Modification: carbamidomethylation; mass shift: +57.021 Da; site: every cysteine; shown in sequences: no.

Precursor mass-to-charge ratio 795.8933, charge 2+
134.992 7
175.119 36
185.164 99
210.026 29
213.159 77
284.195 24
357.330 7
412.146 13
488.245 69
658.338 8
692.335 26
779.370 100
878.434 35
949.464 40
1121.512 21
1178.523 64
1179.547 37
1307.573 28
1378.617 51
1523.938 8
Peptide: LVAEGGDAVSGFPTDR [secure, 99%]
PTMs: none
Formula: C68H107N19O25
Precursor mass error: +2.2 ppm
Cleavages seen: 10 of 15
Protein match: 6-deoxyerythronolide-B synthase (RAM_03165, A0A9R0NR65)
Species: Amycolatopsis mediterranei
Measured neutral mass: 1589.772 Da
Stretches of unproven order: L1-V2, G6-D7, G11-F12, P13-D15
Ions assigned:
y7+	779.370
a2+	185.164
b2+	213.159
y4+	488.245
y12+	1178.523
y14+	1378.617
y9+	949.464
y1+	175.119
y8+	878.434
y13+	1307.573
y6+	692.335
b3+	284.195
y11+	1121.512

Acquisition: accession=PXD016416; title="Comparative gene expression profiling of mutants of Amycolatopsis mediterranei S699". Sample species: Amycolatopsis mediterranei S699. Conditions of this sample: material: cells. The proteins underwent trypsin digestion. Analysis was carried out on Q Exactive.